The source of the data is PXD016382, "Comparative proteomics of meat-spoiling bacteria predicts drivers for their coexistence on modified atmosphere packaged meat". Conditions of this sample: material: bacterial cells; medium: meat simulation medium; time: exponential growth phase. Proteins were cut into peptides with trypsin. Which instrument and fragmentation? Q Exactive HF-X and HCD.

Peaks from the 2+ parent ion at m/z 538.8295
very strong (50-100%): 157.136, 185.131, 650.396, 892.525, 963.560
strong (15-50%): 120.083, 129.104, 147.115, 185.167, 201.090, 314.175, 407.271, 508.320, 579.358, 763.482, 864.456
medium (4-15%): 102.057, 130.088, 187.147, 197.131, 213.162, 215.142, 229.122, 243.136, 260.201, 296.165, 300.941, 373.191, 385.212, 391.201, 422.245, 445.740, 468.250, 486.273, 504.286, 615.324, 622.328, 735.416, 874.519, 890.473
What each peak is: 147.115 = y1 +K | 260.201 = y2 +I | 407.271 = y3 +F | 508.320 = y4 +T | 579.358 = y5 +A | 650.396 = y6 +A | 763.482 = y7 +L | 892.525 = y8 +E | 963.560 = y9 +A | 185.131 = b2 +IA | 314.175 = b3 +E | 129.104 = y1-H2O | 130.088 = y1-NH3 | 874.519 = y8-H2O | 296.165 = b3-H2O | 157.136 = a2 | 201.090 = internal AE | 215.142 = internal EL-CO | 243.136 = internal EL | 385.212 = internal AELA | 391.201 = internal AATF | 102.057 = imm(E) | 120.083 = imm(F)
Call: IAELAATFIK
Estimated confidence: almost certain
Formula: C51H85N11O14 | Monoisotopic mass: 1075.6277 Da | Cleavages seen: 9 of 9 | Protein match: DeoR/GlpR family DNA-binding transcription regulator (RAK27_07135, A0AAW9JP69) | Residues: 80-89
Probably mixed in: IVELAEGFAK [z=2] - 213.162 = b2 | 422.245 = y4 | 622.328 = y6 | 735.416 = y7 | 864.456 = y8